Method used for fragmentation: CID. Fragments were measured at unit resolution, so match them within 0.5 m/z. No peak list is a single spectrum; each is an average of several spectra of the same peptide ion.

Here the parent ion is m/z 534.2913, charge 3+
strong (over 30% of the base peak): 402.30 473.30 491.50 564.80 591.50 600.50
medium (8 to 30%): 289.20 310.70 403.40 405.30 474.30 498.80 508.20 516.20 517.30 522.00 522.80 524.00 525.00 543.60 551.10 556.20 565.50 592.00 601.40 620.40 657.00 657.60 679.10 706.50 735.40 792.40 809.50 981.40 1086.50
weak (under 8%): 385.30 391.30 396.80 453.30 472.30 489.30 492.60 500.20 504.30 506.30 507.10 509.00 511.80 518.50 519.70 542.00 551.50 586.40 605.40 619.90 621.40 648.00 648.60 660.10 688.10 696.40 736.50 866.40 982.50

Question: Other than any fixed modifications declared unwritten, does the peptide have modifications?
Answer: No modifications to list.

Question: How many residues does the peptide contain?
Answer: A total of 14 residues.

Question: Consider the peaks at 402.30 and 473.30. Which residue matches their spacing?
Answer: Gap 71.00: alanine (A), residue mass 71.04.

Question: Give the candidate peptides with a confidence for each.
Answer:
1) LIHIQGFGDFAINR (confident, 99%)

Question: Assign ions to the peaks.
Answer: 402.30 = y(3); 473.30 = y(4); 600.50 = b(11)^2; 564.80 = b(10)^2; 591.50 = b(11)-H2O^2; 491.50 = b(9)^2; 620.40 = y(5); 289.20 = y(2); 981.40 = b(9); 403.40 = y(3) 13C; 474.30 = y(4) 13C; 657.00 = b(12)^2; 498.80 = y(9)^2; 792.40 = y(7); 310.70 = y(5)^2; 405.30 = b(7)^2; 809.50 = b(7); 735.40 = y(6); 679.10 = y(12)-H2O^2; 605.40 = b(5); 648.00 = b(12)-H2O^2; 621.40 = y(5) 13C; 982.50 = b(9) 13C; 688.10 = y(12)^2; 866.40 = b(8); 385.30 = y(3)-NH3

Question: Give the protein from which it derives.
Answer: Ribosome biogenesis protein tsr1 (tsr1, O13956), residues 282 to 295.